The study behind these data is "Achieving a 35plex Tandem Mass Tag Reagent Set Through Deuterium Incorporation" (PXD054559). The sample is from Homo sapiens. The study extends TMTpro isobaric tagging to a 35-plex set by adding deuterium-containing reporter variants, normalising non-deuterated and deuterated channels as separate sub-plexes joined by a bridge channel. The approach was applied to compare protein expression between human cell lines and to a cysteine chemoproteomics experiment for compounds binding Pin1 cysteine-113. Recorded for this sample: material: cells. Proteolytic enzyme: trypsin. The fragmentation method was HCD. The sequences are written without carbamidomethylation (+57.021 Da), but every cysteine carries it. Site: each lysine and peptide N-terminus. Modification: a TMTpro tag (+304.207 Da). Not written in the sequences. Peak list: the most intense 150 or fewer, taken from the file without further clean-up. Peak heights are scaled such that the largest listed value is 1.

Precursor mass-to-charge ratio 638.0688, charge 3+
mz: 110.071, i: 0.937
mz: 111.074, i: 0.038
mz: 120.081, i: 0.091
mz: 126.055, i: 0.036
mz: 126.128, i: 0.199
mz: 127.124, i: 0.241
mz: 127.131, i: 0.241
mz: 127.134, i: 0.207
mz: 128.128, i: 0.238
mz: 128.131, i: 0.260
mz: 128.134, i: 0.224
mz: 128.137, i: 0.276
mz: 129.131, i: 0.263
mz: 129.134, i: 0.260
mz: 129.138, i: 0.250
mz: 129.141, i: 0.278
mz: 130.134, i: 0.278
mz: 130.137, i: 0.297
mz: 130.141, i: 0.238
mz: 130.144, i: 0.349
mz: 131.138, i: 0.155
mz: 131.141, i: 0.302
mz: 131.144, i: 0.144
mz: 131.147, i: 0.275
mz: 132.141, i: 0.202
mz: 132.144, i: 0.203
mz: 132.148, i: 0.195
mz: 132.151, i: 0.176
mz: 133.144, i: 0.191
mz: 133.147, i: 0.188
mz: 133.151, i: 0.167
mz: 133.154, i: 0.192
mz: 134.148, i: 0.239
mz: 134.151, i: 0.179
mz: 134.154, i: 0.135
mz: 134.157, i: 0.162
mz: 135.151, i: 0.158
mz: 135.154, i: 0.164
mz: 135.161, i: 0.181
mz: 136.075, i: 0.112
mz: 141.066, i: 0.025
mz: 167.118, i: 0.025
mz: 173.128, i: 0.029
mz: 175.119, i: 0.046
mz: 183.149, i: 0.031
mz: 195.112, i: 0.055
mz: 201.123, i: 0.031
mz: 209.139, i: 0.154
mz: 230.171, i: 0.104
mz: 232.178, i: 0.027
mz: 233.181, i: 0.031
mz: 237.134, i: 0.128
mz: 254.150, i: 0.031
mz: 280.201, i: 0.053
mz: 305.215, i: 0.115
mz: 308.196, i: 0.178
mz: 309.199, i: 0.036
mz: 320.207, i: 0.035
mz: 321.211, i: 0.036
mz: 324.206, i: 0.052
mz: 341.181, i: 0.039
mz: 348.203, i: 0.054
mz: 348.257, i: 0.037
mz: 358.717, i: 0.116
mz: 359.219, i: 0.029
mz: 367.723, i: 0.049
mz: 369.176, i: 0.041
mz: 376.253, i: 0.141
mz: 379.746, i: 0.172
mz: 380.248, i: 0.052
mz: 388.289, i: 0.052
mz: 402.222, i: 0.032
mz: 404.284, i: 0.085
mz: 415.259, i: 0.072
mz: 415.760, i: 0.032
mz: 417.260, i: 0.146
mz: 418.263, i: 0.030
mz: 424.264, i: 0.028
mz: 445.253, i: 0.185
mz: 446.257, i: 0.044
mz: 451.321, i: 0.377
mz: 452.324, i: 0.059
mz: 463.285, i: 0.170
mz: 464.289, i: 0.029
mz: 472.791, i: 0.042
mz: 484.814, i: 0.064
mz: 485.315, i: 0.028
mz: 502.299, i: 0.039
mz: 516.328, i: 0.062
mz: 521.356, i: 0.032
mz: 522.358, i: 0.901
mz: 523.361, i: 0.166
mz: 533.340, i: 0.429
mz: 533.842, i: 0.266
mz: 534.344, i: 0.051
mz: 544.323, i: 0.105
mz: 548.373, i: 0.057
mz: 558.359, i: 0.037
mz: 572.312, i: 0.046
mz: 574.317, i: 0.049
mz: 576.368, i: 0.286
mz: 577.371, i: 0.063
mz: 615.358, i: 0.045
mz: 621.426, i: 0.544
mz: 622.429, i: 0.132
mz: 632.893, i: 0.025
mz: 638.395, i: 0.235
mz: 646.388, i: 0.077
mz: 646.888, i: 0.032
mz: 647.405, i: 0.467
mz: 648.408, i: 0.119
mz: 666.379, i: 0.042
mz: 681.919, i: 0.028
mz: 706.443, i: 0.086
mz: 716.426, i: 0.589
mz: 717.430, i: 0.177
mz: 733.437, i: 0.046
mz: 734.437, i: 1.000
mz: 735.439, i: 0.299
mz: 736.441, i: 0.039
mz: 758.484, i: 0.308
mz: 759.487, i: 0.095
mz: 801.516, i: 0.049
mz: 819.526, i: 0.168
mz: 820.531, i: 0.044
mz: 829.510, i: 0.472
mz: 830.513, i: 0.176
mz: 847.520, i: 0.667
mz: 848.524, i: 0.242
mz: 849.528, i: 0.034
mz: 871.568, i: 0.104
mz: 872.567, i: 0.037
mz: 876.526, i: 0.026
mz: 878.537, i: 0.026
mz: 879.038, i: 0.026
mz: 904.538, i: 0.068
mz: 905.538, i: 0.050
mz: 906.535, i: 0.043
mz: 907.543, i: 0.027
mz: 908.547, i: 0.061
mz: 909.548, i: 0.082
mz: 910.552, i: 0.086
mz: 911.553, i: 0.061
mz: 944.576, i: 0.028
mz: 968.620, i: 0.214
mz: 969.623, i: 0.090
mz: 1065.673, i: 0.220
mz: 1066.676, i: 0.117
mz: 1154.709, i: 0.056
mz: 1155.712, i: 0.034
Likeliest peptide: ASLASLPPLHVAK (0.99)
Modifications: only the fixed ones
Molecular formula: C76[13C]14H152N18[15N]4O22
Mass error: +2.3 ppm
Share of listed intensity explained: 88%
Bond coverage: 12 of 12
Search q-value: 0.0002
Protein's organism: Homo sapiens
Residues the ladder does not order: none
Annotation: {"110.071": "imm(H)", "111.074": "imm(H) 13C", "126.128": "tag reporter", "127.124": "tag reporter", "127.131": "tag reporter", "127.134": "tag reporter", "128.128": "tag reporter", "128.131": "tag reporter", "128.134": "tag reporter", "128.137": "tag reporter", "129.131": "tag reporter", "129.134": "tag reporter", "129.138": "tag reporter", "129.141": "tag reporter", "130.134": "tag reporter", "130.137": "tag reporter", "130.141": "tag reporter", "130.144": "tag reporter", "131.138": "tag reporter", "131.141": "tag reporter", "131.144": "tag reporter", "131.147": "tag reporter", "132.141": "tag reporter", "132.144": "tag reporter", "132.148": "tag reporter", "132.151": "tag reporter", "133.144": "tag reporter", "133.147": "tag reporter", "133.151": "tag reporter", "133.154": "tag reporter", "134.148": "tag reporter", "134.151": "tag reporter", "134.154": "tag reporter", "134.157": "tag reporter", "135.151": "tag reporter", "135.154": "tag reporter", "135.161": "tag reporter", "167.118": "PP-28 internal", "173.128": "SL-28 internal", "195.112": "PP internal", "201.123": "SL internal", "209.139": "HV-28 internal", "237.134": "HV internal", "305.215": "cleaved tag", "308.196": "LPP internal", "309.199": "LPP internal 13C", "348.203": "PLH internal", "348.257": "a1", "376.253": "b1", "379.746": "y4^2", "380.248": "y4^2 13C", "445.253": "PPLH internal", "446.257": "PPLH internal 13C", "451.321": "y1", "452.324": "y1 13C", "463.285": "b2", "464.289": "b2 13C", "484.814": "y6^2", "485.315": "y6^2 13C", "522.358": "y2", "523.361": "y2 13C", "533.340": "y7^2", "533.842": "y7^2 13C", "534.344": "y7^2 13C2", "544.323": "PPLHV internal", "548.373": "a3", "558.359": "b3-18", "576.368": "b3", "577.371": "b3 13C", "615.358": "PPLHVA internal", "621.426": "y3", "622.429": "y3 13C", "646.388": "b10^2", "646.888": "b10^2 13C", "647.405": "b4", "648.408": "b4 13C", "706.443": "a5", "716.426": "b5-18", "717.430": "b5-18 13C", "734.437": "b5", "735.439": "b5 13C", "736.441": "b5 13C2", "758.484": "y4", "759.487": "y4 13C", "819.526": "a6", "820.531": "a6 13C", "829.510": "b6-18", "830.513": "b6-18 13C", "847.520": "b6", "848.524": "b6 13C", "849.528": "b6 13C2", "871.568": "y5", "872.567": "y5 13C", "944.576": "b7", "968.620": "y6", "969.623": "y6 13C", "1065.673": "y7", "1066.676": "y7 13C", "1154.709": "b9", "1155.712": "b9 13C"}